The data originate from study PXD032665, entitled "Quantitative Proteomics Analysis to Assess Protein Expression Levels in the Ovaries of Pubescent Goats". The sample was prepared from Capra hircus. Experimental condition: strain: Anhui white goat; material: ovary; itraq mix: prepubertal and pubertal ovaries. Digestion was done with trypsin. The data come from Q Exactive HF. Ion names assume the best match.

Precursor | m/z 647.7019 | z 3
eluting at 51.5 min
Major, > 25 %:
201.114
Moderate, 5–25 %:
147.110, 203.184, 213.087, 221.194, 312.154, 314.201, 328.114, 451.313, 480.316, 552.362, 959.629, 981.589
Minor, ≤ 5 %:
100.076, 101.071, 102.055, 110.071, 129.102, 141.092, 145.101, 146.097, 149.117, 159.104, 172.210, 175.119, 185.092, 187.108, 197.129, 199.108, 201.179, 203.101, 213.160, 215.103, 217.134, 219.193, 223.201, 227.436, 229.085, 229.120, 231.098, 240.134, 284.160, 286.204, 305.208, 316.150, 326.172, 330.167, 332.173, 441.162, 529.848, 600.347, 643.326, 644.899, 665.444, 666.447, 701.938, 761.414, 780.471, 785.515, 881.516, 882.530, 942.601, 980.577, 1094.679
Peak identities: [(959.63, "y6"), (480.32, "y6(2+)"), (529.85, "y7(2+)"), (175.12, "y1"), (644.90, "y9(2+)"), (441.16, "b4"), (102.06, "imm(E)"), (229.09, "b2"), (942.60, "y6-17")]
Shortlist:
* (+42.01)-ADPDVLTEVPAALK(+304.21)R 90%
Modified residues: acetylation on the N-terminus and an iTRAQ 8-plex tag on K14; Molecular formula: C79[13C]7H145N22[15N]O27; Monoisotopic mass: 1940.0885 Da; Precursor mass error: -2.4 ppm; Explained intensity: 11%; Bonds covered: 6 of 14